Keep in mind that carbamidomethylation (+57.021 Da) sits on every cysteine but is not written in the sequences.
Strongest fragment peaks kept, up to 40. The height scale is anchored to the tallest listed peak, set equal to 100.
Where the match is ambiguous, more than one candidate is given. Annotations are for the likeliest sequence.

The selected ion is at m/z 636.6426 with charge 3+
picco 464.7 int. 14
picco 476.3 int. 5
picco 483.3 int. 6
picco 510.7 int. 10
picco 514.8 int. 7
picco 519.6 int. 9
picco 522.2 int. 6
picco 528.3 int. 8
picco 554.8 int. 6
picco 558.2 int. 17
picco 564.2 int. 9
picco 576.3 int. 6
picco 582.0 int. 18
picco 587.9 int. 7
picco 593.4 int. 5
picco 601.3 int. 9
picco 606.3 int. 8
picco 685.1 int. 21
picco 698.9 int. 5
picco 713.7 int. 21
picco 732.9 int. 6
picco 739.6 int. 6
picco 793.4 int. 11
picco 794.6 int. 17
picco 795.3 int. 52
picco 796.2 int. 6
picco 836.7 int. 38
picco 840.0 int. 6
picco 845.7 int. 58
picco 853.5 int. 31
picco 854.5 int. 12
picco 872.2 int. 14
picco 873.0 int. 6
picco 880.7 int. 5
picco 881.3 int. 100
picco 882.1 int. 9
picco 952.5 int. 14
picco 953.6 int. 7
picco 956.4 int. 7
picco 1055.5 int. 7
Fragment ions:
ion	m/z
y4	483.3
y5-H2O	522.2
b10^2	528.3
b16^3	564.2
b11-H2O^2	576.3
b13^2	685.1
b14^2	713.7
b8	793.4
b15^2	795.3
b16-H2O^2	836.7
b16^2	845.7
y8	853.5
y8+i	854.5
b17^2	881.3
y9	952.5
y9+i	953.6
b9	956.4
b10	1055.5
Peptide call: GKGTSAQYYVNKAGYTAE (near certain)
Formula: C84H126N22O29; Calculated mass: 1906.9061 Da; Error: -0.1 ppm; Taxon: Schizosaccharomyces pombe

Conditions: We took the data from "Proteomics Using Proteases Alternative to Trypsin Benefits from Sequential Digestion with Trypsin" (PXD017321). Sample: Schizosaccharomyces pombe OY26. Mass spectrometer: LTQ Orbitrap Elite. Fragmentation method: CID. Fragment masses are of low resolution, good to about 0.5 m/z.